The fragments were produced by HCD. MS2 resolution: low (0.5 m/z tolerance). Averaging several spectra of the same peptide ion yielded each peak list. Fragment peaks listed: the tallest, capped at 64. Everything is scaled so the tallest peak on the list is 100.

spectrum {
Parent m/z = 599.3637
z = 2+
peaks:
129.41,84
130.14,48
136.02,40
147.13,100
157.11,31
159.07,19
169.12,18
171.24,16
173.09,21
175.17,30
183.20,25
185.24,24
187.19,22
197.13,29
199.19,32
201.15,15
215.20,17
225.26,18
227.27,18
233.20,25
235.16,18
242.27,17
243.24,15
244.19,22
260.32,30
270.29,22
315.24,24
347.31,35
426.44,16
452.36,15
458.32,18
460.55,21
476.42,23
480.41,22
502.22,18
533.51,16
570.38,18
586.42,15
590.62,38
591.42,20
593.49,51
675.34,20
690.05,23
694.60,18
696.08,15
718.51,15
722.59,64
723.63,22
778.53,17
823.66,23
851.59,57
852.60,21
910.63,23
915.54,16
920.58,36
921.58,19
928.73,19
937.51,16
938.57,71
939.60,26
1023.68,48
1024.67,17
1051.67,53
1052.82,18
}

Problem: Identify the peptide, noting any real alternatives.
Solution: RLPLLEESLK
Posterior probability: 99%
Lower-ranked matches: none

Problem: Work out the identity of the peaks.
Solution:
* 147.13 = y1
* 938.57 = b8
* 722.59 = b6
* 851.59 = b7
* 1051.67 = b9
* 593.49 = b5
* 130.14 = y1-NH3
* 590.62 = precursor-H2O++
* 920.58 = b8-H2O
* 347.31 = y3
* 260.32 = y2
* 939.60 = b8 iso1
* 476.42 = y4
* 910.63 = y8-H2O or a8
* 480.41 = b4
* 723.63 = b6 iso1
* 270.29 = b2
* 852.60 = b7 iso1
* 928.73 = y8
* 458.32 = y4-H2O
* 1052.82 = b9 iso1
* 242.27 = a2 or y2-H2O
* 426.44 = b7++
* 718.51 = y6
* 452.36 = a4

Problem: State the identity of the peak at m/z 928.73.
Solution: Identity of m/z 928.73: y8 - the last 8 residues (PLLEESLK), charge 1+.